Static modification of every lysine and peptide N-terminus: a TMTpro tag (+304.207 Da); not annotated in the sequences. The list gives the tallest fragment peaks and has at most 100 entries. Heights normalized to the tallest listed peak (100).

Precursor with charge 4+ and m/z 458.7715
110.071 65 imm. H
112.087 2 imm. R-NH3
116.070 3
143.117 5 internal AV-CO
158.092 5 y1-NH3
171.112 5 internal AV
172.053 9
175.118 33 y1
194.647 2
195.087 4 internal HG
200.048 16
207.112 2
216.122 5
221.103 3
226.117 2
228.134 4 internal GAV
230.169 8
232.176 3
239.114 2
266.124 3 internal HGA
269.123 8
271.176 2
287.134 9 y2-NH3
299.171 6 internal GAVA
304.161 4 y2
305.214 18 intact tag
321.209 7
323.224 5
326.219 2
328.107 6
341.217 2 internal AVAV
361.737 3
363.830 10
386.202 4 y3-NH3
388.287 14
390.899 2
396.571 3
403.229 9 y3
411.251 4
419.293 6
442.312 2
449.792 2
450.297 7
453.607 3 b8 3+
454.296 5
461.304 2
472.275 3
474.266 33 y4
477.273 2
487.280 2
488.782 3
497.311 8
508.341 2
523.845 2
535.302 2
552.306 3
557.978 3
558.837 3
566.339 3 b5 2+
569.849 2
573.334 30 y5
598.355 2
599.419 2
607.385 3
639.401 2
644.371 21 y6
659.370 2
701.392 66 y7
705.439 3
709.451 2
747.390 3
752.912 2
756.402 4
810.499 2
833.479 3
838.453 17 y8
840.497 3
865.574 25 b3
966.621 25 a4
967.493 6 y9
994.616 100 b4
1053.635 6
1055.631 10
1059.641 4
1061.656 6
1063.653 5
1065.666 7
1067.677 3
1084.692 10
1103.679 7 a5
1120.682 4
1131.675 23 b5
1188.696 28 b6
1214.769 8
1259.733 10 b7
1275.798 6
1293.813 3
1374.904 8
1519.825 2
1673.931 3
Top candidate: GAKEHGAVAVER [99%]
Formula: C67[13C]14H136N20[15N]4O23 | Theoretical neutral mass: 1831.0561 Da | Mass error: +0.4 ppm | Matched intensity: 66% | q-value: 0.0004 | Source protein: NSFL1 cofactor p47 (Nsfl1c, Q9CZ44) | Residues: 125-136 | Organism: Mus musculus

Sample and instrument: organism=Mus musculus. Enzyme used for proteolysis: trypsin. Spectrometer: Orbitrap Fusion Lumos.